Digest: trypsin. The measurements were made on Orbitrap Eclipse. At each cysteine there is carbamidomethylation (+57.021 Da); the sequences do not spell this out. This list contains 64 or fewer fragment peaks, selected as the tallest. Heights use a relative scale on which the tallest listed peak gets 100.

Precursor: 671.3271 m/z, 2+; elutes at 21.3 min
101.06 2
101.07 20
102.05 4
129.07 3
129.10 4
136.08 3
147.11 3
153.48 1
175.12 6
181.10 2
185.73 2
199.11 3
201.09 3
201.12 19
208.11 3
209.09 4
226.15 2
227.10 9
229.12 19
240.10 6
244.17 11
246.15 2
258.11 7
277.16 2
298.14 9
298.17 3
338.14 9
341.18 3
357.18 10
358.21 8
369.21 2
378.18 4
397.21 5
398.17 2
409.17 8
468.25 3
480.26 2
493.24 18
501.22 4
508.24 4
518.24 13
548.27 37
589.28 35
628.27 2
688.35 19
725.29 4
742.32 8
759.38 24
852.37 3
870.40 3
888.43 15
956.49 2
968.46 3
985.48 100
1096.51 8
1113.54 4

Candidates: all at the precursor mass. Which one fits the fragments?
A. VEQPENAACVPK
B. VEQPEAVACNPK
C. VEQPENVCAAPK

B, namely VEQPEAVACNPK. Matched b and y fragment ions: 9 for A, 13 for B and 9 for C.

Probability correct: 99%
Assigned peaks:
* 985.48 = y9
* 548.27 = y10-H2O++
* 589.28 = y5
* 759.38 = y7
* 101.07 = immonium Q
* 688.35 = y6
* 229.12 = b2
* 201.12 = a2
* 493.24 = y9++
* 888.43 = y8
* 518.24 = y4
* 244.17 = y2
* 357.18 = b3
* 227.10 = internal PE
* 298.14 = internal PEA
* 1096.51 = y10-NH3
* 358.21 = y3
* 258.11 = internal EQ
* 240.10 = internal EQ-H2O
* 397.21 = internal PEAV
* 129.10 = y1-H2O
* 102.05 = immonium E
* 1113.54 = y10
* 209.09 = internal PE-H2O
* 501.22 = y4-NH3
* 968.46 = y9-NH3
* 147.11 = y1
* 468.25 = internal PEAVA
* 341.18 = y3-NH3
* 201.09 = internal EA
* 226.15 = y2-H2O